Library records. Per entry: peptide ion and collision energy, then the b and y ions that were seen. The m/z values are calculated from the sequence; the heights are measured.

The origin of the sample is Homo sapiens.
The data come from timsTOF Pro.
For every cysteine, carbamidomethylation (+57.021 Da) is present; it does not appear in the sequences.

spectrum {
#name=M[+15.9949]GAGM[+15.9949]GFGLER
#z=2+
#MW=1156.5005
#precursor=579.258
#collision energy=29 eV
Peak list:
205.0641[53] b2
276.1013[45] b3
304.1616[89] y2
333.1227[30] b4
417.2456[69] y3
474.2671[100] y4
480.1581[27] b5
537.1796[44] b6
621.3355[89] y5
678.3569[59] y6
684.2480[11] b7
741.2695[35] b8
825.3923[75] y7
882.4138[94] y8
953.4509[44] y9
983.3961[4] b10
1010.4724[40] y10
}

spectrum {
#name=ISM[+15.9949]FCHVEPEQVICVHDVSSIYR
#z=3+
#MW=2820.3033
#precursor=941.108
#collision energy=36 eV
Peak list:
338.1823[93] y2
488.7460[86] y8++
510.7175[68] b8++
618.2955[32] y10++
625.3304[67] y5
674.8375[100] y11++
724.3718[78] y12++
737.3287[70] b12++
839.4258[72] y7
965.9700[25] y16++
976.4847[60] y8
1020.4277[32] b8
1084.0337[18] y18++
1237.5833[15] y20++
}

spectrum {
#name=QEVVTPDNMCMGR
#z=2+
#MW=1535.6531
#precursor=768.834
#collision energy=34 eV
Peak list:
357.1768[81] b3
456.2453[55] b4
557.2930[42] b5
654.3457[42] b6
769.3727[100] b7
980.3747[30] y8
1081.4224[27] y9
}